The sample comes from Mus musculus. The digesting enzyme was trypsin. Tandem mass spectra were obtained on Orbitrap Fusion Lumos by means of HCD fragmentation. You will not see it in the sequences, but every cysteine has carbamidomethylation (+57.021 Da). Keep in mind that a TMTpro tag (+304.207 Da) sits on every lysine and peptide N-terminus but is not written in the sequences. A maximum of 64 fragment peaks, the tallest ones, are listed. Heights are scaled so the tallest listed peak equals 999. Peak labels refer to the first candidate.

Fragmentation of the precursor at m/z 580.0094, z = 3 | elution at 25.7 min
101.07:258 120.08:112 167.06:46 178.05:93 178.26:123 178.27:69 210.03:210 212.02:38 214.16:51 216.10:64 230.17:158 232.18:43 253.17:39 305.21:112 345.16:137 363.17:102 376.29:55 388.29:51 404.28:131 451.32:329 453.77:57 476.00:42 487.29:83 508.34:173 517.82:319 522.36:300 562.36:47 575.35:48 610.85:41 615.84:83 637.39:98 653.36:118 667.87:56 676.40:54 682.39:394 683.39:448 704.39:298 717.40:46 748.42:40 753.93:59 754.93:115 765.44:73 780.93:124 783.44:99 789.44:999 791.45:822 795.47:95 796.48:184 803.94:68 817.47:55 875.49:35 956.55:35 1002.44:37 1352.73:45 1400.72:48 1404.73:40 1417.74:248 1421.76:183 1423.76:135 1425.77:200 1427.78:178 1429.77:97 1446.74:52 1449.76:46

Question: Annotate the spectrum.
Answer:
  451.32 y1 +K
  508.34 y2 +G
  637.39 y3 +E
  765.44 y4 +Q
  517.82 y6^2 +LR
  610.85 y8^2 +GE
  667.87 y9^2 +N
  404.28 b1 +V
  575.35 b3 +NG
  704.39 b4 +E
  817.47 b5 +L
  487.29 b6^2 +R
  615.84 b8^2 +QE
  748.42 y4-17
  956.55 b6-17
  376.29 a1
  676.40 a4
  101.07 immonium Q
  305.21 whole tag

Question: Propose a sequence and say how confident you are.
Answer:
1. VNGELRQEGK: 99%

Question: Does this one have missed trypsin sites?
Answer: The missed-cleavage count is 1, with no cut after R6.